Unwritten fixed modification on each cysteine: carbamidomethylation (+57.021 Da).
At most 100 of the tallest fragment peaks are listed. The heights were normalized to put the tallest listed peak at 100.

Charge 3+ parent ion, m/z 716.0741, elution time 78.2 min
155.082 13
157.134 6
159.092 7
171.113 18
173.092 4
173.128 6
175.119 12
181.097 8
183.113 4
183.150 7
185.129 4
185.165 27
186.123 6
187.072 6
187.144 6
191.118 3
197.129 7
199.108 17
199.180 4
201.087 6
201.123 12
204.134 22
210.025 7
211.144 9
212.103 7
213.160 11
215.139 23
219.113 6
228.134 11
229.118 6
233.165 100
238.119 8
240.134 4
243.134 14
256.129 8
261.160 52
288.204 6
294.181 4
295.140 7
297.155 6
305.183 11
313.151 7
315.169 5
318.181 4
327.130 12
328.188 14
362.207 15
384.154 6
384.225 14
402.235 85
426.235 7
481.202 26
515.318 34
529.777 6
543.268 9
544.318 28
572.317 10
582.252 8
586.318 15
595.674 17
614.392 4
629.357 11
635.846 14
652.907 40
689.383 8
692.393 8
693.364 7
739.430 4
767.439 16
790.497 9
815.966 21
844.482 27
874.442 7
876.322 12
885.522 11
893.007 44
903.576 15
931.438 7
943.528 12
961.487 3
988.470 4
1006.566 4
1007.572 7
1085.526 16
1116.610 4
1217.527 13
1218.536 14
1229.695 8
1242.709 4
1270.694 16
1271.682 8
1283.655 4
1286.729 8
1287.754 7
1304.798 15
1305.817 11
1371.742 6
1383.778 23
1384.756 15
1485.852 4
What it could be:
- FITPGPGGDPIRNPLVLPTGK (very high)
Modifications: none | Calculated monoisotopic mass: 2145.1946 Da | Backbone bonds with an ion: 11 of 20 | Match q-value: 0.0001 | Protein's organism: Phaeocystis antarctica | Observed mass: 2145.200 Da | Order taken from the database: F1-I2, G7-D9, P10-L15, G20-K21
Peaks accounted for: y2 = 204.134, y3 = 305.183, y4 = 402.235, y5 = 515.318, y6 = 614.392, y12 = 1304.798, y12^2 = 652.907, y15^2 = 767.439, y16^2 = 815.966, y17^2 = 844.482, y18^2 = 893.007, y18^3 = 595.674, y19^2 = 943.528, y19^3 = 629.357, b2 = 261.160, b3 = 362.207, y2-H2O = 186.123, y4-H2O = 384.225, a2 = 233.165, internal-GPG = 212.103, internal-TPG-H2O = 238.119, internal-TPG = 256.129, internal-PGGD = 327.130, internal-PGPGGD = 481.202

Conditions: The biological source of the sample is Phaeocystis antarctica. The enzyme used for digestion was trypsin. The spectra were recorded on Q Exactive.